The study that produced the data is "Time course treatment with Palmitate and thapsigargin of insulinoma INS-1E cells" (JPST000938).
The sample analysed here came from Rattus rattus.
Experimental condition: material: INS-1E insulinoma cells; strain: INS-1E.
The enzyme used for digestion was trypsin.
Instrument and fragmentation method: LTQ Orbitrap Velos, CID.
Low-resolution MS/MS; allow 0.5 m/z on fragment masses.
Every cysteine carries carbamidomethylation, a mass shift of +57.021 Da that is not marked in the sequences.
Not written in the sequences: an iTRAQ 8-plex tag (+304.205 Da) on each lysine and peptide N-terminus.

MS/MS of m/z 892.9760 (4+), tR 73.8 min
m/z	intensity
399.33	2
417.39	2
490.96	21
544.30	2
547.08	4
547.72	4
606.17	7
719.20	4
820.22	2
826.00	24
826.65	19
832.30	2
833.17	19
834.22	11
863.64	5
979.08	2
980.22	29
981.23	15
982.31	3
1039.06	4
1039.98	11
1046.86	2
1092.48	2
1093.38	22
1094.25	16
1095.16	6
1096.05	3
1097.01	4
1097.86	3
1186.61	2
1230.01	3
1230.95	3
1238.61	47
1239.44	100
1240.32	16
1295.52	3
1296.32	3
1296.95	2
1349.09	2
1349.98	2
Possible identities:
#1 SVDLNFLPSVDPETVLQTGHELLSELQQR (90%)
Mods: only the fixed ones; Precursor error: +0.6 ppm; Share of listed intensity explained: 54%; Cleavages seen: 10 of 28; Order not shown by the fragments: S1-V2, P8-V10, P12-V15, L16-E25, L26-R29
Peak assignments: b2+ = 490.96, y4+ = 544.30, b3+ = 606.17, b4+ = 719.20, y14++ = 826.65, b5+ = 833.17, b5+ 13C = 834.22, y23+++ = 863.64, b6+ = 980.22, b6+ 13C = 981.23, y18++ = 1039.98, b7+ = 1093.38, b7+ 13C = 1094.25, y19++ = 1097.01, y22++ = 1238.61, y23++ = 1295.52